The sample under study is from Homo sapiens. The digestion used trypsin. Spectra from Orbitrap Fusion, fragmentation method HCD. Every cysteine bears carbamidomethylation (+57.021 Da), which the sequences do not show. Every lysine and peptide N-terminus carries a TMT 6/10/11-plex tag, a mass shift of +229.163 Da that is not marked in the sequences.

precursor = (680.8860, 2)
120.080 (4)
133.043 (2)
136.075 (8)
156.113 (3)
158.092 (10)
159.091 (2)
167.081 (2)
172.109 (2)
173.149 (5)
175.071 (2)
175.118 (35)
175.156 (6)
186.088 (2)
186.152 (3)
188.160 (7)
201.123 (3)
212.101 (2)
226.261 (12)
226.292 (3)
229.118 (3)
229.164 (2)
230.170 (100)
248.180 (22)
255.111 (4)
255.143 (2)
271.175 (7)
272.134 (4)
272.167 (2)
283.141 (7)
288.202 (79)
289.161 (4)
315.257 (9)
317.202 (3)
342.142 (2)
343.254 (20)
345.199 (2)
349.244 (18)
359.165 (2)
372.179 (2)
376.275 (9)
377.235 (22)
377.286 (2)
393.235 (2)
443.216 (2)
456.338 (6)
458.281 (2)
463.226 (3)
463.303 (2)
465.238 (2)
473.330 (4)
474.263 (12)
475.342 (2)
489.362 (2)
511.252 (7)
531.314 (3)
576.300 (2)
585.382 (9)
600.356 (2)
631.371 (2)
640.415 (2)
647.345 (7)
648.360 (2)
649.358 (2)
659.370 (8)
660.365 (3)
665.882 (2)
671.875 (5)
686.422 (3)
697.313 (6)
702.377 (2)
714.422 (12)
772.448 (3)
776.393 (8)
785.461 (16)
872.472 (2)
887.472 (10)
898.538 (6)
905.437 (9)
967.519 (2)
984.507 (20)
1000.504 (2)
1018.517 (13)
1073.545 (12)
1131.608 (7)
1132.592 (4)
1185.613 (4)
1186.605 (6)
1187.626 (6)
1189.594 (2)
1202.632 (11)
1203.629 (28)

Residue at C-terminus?
R (arginine).

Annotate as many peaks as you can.
175.118 (y1+), 289.161 (y2+), 463.226 (y4+), 647.345 (y6+), 776.393 (y7+), 905.437 (y8+), 1018.517 (y9+), 343.254 (b1+), 456.338 (b2+), 585.382 (b3+), 714.422 (b4+), 785.461 (b5+), 898.538 (b6+), 158.092 (y1-NH3+), 272.134 (y2-NH3+), 359.165 (y3-NH3+), 1000.504 (y9-H2O+), 315.257 (a1+), 671.875 (p-H2O++), 372.179 (int LEE), 443.216 (int LEEA), 230.170 (whole tag)

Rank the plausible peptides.
LLEEALSSNR
P(correct): 0.99

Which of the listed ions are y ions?
y1, y2, y4, y6, y7, y8 and y9.